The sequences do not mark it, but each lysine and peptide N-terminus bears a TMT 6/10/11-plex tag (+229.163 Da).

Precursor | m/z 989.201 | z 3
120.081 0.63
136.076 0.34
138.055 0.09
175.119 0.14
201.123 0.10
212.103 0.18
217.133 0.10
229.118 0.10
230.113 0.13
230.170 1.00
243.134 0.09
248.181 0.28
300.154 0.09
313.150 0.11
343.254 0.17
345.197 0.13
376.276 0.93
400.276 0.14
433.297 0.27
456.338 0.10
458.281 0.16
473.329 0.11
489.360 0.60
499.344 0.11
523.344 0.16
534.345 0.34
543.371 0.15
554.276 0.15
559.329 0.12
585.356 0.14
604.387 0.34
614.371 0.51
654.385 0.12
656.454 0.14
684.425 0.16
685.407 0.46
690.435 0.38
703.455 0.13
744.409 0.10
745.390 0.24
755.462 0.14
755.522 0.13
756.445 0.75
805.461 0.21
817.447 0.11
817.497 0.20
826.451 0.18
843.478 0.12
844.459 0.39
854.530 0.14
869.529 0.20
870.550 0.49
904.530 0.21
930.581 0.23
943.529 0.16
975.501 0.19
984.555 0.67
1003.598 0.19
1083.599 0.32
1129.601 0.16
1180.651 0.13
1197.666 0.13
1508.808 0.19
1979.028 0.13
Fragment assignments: {"376.276": "y1", "523.344": "y2", "654.385": "y3", "817.447": "y4", "585.356": "b4", "684.425": "b5", "755.462": "b6", "854.530": "b7", "1083.599": "b9", "1180.651": "b10", "300.154": "int(ALD)", "120.081": "immonium F", "136.076": "immonium Y", "230.170": "intact tag"}
Matches:
* GAQVVAVNDPFIALDYM(+15.99)VYMFK, probability 90%
Mods: oxidation on M17; Formula: C133[13C]8H215N27[15N]2O36S2; Calculated monoisotopic mass: 2964.5535 Da; Matched intensity: 28%; Neutral mass: 2964.581 Da

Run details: Sample conditions: organism: Eulimnogammarus verrucosus; material: whole body; mixed conditions: heat shock (24.6 °C, 24 h), control 6 °C before and after exposition, pooled reference. The enzyme used for digestion was trypsin. What were the spectra measured on? Q Exactive. Fragment peaks have been charge-reduced to 1+ wherever their charge could be determined.